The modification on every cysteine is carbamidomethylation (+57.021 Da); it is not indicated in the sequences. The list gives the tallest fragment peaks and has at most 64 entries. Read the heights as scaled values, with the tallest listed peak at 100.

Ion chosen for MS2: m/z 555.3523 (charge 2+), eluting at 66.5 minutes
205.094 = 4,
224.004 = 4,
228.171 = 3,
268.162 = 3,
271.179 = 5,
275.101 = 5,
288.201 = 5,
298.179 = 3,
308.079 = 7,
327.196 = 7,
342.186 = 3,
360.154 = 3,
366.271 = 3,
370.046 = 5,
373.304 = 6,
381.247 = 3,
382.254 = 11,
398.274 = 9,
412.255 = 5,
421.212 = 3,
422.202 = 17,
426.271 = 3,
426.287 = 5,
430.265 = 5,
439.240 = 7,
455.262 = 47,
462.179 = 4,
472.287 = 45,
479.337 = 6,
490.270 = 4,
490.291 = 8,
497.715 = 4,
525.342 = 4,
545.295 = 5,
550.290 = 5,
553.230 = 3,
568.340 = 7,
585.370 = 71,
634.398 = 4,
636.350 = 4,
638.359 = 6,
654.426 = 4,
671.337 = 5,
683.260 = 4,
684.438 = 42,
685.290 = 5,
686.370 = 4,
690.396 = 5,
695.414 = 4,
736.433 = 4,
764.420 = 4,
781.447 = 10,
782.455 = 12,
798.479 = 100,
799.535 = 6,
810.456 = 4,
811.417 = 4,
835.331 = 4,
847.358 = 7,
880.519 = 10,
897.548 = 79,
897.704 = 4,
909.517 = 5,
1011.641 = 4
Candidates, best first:
- VIVNVLPSIR, probability 0.99
Modified residues: none
Calculated monoisotopic mass: 1108.6968 Da
Precursor mass error: -6.1 ppm
Explained intensity: 63%
Order not fixed by the main ion series: V1-I2, P7-S8, I9-R10
Fragment annotation: 798.479 -> y7, 897.548 -> y8, 585.370 -> y5, 455.262 -> y4-NH3, 472.287 -> y4, 684.438 -> y6, 781.447 -> y7-NH3, 880.519 -> y8-NH3, 398.274 -> a4, 568.340 -> y5-NH3, 288.201 -> y2, 271.179 -> y2-NH3, 525.342 -> b5, 426.271 -> b4

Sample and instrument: Enzymatic digestion was performed using trypsin. Acquisition instrument: timsTOF Pro.